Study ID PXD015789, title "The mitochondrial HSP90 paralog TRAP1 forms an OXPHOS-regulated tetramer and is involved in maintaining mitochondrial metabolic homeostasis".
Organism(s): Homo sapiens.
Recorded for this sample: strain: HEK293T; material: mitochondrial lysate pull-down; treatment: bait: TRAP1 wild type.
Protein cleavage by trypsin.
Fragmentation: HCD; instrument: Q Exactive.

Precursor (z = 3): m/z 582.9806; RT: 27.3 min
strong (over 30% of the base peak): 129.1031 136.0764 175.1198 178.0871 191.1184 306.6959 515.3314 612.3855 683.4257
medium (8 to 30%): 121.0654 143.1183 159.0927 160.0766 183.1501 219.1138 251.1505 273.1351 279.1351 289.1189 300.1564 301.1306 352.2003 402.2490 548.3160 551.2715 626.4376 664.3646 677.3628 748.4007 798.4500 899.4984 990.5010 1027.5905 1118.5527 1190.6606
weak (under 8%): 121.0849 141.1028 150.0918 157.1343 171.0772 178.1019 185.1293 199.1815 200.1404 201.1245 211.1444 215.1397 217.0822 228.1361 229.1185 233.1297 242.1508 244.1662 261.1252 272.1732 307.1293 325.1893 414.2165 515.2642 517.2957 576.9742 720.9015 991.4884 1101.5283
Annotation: Y immonium (136.0764), y1 (175.1198), a1 (178.0871), int. PL-CO (183.1501), int. LN-CO (200.1404), int. PL (211.1444), int. TL (215.1397), int. TD (217.0822), int. LN (228.1361), int. LH (251.1505), int. HY-CO (273.1351), b4++ (279.1351), b2-H2O (289.1189), int. HY (301.1306), y5++ (306.6959), b2 (307.1293), int. PLN (325.1893), int. TLH (352.2003), y3 (402.2490), int. LHY (414.2165), int. TLHY (515.2642), y4 (515.3314), precursor-H2O+++ (576.9742), y5 (612.3855), y11++ (664.3646), y6 (683.4257), y12++ (720.9015), y7 (798.4500), y8 (899.4984), y9 (1027.5905), y10 (1190.6606)
First choice: (+42.01)-YTLHYKTDAPLNIR
Confidence: 0.85
Modified residues: acetylation on the N-terminus; Explained intensity: 67%; Backbone bonds with an ion: 11 of 13; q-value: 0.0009; Taxon: Homo sapiens; Residues the ladder does not order: Y1-T2, N12-I13